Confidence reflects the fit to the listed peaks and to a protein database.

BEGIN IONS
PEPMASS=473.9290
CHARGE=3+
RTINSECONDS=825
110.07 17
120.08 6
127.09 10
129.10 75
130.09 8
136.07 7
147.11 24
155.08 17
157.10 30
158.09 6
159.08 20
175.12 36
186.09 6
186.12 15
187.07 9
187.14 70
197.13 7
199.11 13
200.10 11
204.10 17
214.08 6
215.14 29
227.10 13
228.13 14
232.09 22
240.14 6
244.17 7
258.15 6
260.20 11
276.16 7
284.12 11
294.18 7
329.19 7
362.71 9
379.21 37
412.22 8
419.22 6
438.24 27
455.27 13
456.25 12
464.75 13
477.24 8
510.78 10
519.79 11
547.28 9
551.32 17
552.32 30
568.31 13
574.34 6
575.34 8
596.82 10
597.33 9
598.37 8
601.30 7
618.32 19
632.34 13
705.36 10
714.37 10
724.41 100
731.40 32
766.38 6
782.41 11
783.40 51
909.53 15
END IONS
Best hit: GVAGPEGKPGLQGPR (99%)
Theoretical neutral mass: 1418.7630 Da
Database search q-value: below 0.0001
Protein match: Collagen alpha-1(VII) chain (COL7A1, A0AAA9TK71)
Organism: Bos taurus
Measured neutral mass: 1418.765 Da
Residues the ladder does not order: G1-V2, G7-K8, P9-Q12, G13-P14
Labelled peaks: y7 724.41 | a2 129.10 | y1 175.12 | b2 157.10 | y9 909.53 | b3 228.13 | y13++ 632.34 | y11++ 568.31 | GPE internal 284.12 | y10++ 519.79 | y10-H2O++ 510.78 | y12++ 596.82 | y7++ 362.71 | PEGK internal 412.22 | y3 329.19 | y1-NH3 158.09

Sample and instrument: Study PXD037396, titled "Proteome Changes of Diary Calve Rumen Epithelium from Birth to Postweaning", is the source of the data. Material from Bos taurus was analysed. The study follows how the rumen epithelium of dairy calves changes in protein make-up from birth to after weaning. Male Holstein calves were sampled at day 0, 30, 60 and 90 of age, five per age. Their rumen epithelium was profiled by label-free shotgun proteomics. Conditions of this sample: strain: Holstein; material: rumen epithelium. Protease for the digest: trypsin. Recorded with HCD fragmentation (instrument: Q Exactive HF).